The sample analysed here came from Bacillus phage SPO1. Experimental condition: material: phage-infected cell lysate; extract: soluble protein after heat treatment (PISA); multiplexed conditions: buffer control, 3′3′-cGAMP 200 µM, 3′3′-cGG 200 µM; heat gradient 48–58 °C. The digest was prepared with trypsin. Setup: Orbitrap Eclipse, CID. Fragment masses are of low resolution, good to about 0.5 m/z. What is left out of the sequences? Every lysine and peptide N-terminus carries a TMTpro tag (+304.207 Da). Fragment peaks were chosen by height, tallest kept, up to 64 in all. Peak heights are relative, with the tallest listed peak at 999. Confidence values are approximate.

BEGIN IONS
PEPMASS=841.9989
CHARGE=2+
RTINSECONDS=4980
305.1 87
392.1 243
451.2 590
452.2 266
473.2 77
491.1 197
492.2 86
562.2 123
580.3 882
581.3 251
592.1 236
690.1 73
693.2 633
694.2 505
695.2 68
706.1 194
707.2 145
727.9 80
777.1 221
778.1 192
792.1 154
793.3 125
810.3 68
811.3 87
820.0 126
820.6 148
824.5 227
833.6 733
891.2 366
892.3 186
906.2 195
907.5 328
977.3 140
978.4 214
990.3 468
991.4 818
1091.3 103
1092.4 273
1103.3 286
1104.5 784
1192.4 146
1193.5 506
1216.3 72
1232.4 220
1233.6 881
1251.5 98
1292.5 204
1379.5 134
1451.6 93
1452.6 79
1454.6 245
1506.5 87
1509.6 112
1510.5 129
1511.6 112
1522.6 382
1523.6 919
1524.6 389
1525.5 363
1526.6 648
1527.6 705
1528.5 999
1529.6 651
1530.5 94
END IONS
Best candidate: SVTNANVIEK - 99%
Mods: only the fixed ones
Elemental formula: C61[13C]14H129N15[15N]4O23
Monoisotopic mass: 1681.9860 Da
Intensity explained: 31%
Organism: Bacillus phage
Order not fixed by the main ion series: none
Marked peaks:
392.1	b_1
451.2	y_1
473.2	b_2-H2O
491.1	b_2
492.2	b_2 isotope
562.2	y_2-H2O
580.3	y_2
581.3	y_2 isotope
592.1	b_3
693.2	y_3
706.1	b_4
777.1	b_5
792.1	y_4
891.2	b_6
892.3	b_6 isotope
906.2	y_5
977.3	y_6
990.3	b_7
1091.3	y_7
1103.3	b_8
1192.4	y_8
1232.4	b_9